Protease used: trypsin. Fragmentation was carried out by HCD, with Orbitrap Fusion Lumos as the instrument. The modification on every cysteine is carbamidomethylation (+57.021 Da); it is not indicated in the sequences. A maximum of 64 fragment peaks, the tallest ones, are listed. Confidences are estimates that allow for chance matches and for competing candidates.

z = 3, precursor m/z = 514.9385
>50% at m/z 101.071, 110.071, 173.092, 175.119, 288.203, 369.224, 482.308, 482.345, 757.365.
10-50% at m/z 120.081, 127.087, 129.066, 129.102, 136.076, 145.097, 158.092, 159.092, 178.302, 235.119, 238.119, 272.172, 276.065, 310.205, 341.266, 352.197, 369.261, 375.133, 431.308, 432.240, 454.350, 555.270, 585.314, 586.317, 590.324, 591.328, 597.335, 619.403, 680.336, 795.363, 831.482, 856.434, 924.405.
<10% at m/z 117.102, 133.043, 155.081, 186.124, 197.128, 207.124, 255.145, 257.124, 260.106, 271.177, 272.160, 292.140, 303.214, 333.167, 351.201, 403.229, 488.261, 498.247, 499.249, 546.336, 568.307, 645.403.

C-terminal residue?
Arginine, written R.

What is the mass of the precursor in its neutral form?
With 1.00728 as the proton mass, (m/z − 1.00728) × 3 = 1541.794 Da.

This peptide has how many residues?
A total of 12 residues.

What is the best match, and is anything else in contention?
RVIIHEDYNDLR - secure, 99%

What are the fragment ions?
mz,ion
110.07,imm(H)
120.08,b2-NH3 2+
136.08,imm(Y)
158.09,y1-NH3
175.12,y1
271.18,y2-NH3
288.20,y2
310.21,b5 2+
341.27,a3
369.26,b3
403.23,y3
432.24,b7 2+
454.35,a4
482.35,b4
619.40,b5
680.34,y5
795.36,y6
924.41,y7
Looks chimeric with: TAVCDIPPR, charge 2, m/z 514.76; its peaks: b2 173.09, b3 272.16, y2 272.17, y3 369.22, y4 482.31, y5 597.34, y6 757.37, y7 856.43